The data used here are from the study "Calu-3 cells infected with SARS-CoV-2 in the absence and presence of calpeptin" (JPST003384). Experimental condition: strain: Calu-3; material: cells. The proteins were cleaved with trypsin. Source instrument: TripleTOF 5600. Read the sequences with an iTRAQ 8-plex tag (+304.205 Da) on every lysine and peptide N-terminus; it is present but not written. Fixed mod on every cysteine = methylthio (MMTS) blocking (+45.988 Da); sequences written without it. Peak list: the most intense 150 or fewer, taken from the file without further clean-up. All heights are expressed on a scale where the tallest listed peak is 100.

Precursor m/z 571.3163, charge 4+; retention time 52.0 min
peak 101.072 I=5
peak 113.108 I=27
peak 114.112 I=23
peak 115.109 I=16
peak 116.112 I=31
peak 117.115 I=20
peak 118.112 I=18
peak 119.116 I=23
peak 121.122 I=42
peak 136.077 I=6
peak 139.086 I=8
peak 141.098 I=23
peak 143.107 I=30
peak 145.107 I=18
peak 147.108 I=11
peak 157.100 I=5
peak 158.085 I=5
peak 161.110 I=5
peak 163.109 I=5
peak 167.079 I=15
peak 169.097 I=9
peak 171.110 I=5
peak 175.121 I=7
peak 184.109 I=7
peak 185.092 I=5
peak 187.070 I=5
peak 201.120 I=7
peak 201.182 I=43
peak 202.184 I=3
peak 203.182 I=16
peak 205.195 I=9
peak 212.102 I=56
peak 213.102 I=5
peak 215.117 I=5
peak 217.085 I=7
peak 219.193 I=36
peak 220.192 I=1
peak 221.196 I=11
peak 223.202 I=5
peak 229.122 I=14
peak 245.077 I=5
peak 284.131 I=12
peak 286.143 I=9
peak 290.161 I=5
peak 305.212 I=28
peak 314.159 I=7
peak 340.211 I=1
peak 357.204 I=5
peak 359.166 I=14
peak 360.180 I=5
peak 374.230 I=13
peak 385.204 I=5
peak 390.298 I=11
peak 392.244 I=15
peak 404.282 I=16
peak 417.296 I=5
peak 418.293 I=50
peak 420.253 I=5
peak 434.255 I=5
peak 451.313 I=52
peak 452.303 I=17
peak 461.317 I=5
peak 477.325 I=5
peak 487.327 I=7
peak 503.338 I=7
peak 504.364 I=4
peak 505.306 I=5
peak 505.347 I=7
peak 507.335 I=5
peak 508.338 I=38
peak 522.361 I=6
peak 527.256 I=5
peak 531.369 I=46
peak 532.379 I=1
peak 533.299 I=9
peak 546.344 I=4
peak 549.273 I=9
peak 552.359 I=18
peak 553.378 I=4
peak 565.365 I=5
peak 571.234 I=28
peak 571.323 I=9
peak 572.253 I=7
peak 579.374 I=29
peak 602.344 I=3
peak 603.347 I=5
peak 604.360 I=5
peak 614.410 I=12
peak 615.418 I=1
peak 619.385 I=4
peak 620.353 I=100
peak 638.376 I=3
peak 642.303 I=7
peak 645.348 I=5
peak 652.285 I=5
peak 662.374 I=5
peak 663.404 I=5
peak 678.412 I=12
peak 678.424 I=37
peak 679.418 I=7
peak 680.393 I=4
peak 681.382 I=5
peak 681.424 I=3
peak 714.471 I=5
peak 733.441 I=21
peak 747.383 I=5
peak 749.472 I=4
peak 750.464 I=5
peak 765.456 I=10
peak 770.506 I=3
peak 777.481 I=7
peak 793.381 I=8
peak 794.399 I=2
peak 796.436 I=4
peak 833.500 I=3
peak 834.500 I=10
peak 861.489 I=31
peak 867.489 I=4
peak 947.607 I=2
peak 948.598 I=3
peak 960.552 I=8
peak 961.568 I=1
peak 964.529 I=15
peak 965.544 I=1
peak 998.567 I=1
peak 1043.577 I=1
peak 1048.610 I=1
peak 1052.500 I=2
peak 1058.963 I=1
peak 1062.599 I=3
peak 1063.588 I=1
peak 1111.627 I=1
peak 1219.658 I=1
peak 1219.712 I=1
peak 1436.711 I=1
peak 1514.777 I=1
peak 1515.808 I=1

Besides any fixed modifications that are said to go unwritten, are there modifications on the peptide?
No, nothing to report.

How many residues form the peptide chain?
It has 15 residues.

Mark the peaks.
451.31 -> y1 | 552.36 -> y2 | 796.44 -> y4 | 867.49 -> y5 | 964.53 -> y6 | 392.24 -> b1 | 620.35 -> b3 | 733.44 -> b4 | 861.49 -> b5 | 960.55 -> b6 | 663.40 -> y3-H2O | 487.33 -> b2-H2O | 602.34 -> b3-H2O | 477.33 -> a2 | 833.50 -> a5 | 527.26 -> int(PNFPA) | 101.07 -> imm. Q | 305.21 -> cleaved tag | 113.11 -> reporter | 114.11 -> reporter | 115.11 -> reporter | 116.11 -> reporter | 117.12 -> reporter | 118.11 -> reporter | 119.12 -> reporter | 121.12 -> reporter

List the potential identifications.
SLDIQVPNFPADETK (prob. 99%)

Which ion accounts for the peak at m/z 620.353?
Ion b3 is the peak at m/z 620.353: the first 3 residues (SLD), charge 1+.

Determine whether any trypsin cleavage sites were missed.
It has none.

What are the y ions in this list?
y1, y2, y4, y5 and y6.